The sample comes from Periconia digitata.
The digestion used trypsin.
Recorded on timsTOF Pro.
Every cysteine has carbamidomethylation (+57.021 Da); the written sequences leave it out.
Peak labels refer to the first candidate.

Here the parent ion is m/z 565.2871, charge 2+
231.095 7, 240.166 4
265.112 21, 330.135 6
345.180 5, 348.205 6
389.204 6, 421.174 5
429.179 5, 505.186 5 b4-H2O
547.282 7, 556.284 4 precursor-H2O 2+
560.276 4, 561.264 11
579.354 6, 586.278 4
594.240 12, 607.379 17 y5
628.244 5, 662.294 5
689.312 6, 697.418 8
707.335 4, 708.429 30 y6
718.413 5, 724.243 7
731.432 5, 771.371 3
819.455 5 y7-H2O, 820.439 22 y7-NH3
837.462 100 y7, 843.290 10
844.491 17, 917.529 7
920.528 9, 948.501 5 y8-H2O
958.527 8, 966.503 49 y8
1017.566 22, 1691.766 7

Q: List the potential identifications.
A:
#1 YEETYALIK (near certain)

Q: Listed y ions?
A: y5, y6, y7 and y8.